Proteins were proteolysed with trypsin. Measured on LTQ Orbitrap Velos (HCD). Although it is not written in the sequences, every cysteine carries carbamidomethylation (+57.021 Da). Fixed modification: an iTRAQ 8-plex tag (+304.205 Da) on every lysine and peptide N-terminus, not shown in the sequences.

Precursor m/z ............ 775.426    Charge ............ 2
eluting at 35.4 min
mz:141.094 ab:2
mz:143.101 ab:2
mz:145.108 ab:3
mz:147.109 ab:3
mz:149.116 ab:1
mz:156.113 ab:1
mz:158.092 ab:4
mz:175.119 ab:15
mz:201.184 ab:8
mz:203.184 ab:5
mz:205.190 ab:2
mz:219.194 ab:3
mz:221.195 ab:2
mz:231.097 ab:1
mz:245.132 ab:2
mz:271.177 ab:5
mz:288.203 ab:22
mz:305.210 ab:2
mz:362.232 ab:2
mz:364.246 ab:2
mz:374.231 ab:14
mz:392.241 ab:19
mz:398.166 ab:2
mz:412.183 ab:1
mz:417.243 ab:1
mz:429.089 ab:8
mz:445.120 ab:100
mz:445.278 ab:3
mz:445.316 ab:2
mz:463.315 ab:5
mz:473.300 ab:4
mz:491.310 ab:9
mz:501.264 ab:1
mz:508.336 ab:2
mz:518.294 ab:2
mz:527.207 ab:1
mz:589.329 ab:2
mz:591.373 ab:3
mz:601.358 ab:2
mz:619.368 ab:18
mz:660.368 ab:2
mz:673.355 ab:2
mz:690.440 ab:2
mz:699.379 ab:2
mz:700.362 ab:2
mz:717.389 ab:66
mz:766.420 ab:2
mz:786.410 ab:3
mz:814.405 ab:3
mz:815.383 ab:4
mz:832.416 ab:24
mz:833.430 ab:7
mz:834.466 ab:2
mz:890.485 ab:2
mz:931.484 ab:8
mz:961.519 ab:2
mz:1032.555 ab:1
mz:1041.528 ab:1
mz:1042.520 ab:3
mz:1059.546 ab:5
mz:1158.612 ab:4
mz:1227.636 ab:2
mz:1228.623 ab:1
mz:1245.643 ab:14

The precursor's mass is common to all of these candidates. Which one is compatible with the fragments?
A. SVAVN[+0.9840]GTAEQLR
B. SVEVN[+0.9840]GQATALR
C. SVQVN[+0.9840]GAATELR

Option C. Ion types: b and y; matched: 7 for A, 7 for B and 17 for C.

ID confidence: firm
Explained peaks:
m/z 158.092: y1-NH3
m/z 175.119: y1
m/z 231.097: TE internal
m/z 271.177: y2-NH3
m/z 288.203: y2
m/z 305.210: whole tag
m/z 364.246: a1
m/z 392.241: b1
m/z 417.243: y3
m/z 463.315: a2
m/z 473.300: b2-H2O
m/z 491.310: b2
m/z 501.264: y4-NH3
m/z 518.294: y4
m/z 589.329: y5
m/z 591.373: a3
m/z 601.358: b3-H2O
m/z 619.368: b3
m/z 660.368: y6
m/z 699.379: y7-H2O
m/z 700.362: y7-NH3
m/z 717.389: y7
m/z 766.420: precursor-H2O++
m/z 814.405: y8-H2O
m/z 815.383: y8-NH3
m/z 832.416: y8
m/z 833.430: y8 isotope
m/z 890.485: b6
m/z 931.484: y9
m/z 961.519: b7
m/z 1032.555: b8
m/z 1041.528: y10-H2O
m/z 1042.520: y10-NH3
m/z 1059.546: y10
m/z 1158.612: y11